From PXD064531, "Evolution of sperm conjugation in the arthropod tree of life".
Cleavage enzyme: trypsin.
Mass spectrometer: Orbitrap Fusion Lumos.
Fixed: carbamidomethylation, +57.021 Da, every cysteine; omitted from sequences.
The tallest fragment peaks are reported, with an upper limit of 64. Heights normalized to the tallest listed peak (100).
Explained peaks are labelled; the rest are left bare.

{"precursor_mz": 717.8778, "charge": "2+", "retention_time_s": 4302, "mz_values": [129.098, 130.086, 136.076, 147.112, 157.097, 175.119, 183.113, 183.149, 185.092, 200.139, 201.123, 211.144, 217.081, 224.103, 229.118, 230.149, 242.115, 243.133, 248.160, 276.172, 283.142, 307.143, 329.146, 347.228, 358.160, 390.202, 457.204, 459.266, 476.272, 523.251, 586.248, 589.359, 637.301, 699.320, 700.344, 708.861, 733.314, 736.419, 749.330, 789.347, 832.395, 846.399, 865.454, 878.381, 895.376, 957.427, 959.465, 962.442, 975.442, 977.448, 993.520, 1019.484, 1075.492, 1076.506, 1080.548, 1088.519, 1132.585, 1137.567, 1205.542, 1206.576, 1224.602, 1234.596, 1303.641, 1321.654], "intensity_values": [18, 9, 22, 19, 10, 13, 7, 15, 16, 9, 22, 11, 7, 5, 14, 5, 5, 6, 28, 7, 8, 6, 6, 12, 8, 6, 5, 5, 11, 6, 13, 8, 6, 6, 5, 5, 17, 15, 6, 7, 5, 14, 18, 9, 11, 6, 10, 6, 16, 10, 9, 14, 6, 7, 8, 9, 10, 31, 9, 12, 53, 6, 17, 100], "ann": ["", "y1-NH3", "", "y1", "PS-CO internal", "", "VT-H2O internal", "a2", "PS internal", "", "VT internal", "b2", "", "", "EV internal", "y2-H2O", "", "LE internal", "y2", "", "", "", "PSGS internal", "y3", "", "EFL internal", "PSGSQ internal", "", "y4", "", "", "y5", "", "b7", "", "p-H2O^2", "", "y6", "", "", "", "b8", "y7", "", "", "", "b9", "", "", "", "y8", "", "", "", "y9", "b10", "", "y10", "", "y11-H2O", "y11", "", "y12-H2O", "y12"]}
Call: IPSGSQEFLEVTK, probability 99%
Chemical formula: C64H103N15O22 | Theoretical neutral mass: 1433.7402 Da | Mass error: +0.6 ppm | Bonds covered: 12 of 12